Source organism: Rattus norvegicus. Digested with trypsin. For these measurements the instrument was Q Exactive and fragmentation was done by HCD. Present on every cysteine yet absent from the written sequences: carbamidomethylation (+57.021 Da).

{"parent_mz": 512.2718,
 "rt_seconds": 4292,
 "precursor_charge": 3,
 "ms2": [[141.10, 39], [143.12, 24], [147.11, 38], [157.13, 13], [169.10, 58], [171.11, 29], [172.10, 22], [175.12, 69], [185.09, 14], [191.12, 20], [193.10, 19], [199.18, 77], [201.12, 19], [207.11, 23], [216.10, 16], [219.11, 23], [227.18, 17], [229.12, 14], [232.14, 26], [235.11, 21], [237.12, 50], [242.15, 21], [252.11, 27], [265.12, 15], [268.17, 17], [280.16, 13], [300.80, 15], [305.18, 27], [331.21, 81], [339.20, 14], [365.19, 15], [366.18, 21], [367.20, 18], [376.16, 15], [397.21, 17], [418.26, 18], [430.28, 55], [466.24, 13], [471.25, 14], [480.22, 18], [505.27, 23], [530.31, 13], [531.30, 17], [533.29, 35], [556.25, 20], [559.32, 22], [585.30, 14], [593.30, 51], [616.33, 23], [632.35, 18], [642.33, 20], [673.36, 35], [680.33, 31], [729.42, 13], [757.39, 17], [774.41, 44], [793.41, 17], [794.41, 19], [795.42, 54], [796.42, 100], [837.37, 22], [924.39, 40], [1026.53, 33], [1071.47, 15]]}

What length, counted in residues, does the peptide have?
Its length is 14 residues.

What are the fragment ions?
175.12 -> y1 +R; 232.14 -> y2 +G; 331.21 -> y3 +V; 430.28 -> y4 +V; 559.32 -> y5 +E; 280.16 -> y5++; 673.36 -> y6 +N; 774.41 -> y7 +T; 229.12 -> b2 +ID; 593.30 -> b5 +IHN; 757.39 -> y7-NH3; 201.12 -> a2; 365.19 -> internal IHN; 366.18 -> internal DIH; 480.22 -> internal DIHN

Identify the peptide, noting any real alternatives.
IDIHNPATNEVVGR (prob. 99%)

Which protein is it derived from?
Methylmalonate-semialdehyde/malonate-semialdehyde dehydrogenase [acylating], mitochondrial (Aldh6a1, Q02253), residues 57 to 70.

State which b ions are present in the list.
b2 and b5.